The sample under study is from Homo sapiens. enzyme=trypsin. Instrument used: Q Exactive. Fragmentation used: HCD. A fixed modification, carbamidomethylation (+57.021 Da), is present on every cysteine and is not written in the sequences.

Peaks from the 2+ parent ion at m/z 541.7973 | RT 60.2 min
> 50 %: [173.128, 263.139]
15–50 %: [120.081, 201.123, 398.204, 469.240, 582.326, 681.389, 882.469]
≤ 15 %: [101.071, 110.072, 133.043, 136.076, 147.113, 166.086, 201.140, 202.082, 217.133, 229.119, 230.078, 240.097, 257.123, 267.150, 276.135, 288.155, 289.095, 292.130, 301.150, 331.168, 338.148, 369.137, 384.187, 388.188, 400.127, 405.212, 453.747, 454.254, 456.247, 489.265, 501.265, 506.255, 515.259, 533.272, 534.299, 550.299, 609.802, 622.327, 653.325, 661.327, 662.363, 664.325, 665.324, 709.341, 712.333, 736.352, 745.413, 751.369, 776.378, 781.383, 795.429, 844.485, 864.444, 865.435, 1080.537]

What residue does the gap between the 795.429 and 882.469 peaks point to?
The difference is 87.040, which corresponds to serine (S), residue mass 87.032.

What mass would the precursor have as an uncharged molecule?
That works out to 1081.580 Da: (m/z − 1.00728) × 2.

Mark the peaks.
y3 at 398.204 | y4 at 469.240 | y5 at 582.326 | y6 at 681.389 | y7 at 795.429 | y8 at 882.469 | b2 at 201.123 | b3 at 288.155 | b5 at 501.265 | y8-NH3 at 865.435 | b4-H2O at 384.187 | a2 at 173.128 | int(SN) at 202.082 | int(SNV) at 301.150 | int(AHE) at 338.148 | imm(H) at 110.072

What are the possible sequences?
SLSNVIAHEI (secure)

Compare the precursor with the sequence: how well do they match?
Calculated m/z 541.7957 implies an error of +3.0 ppm.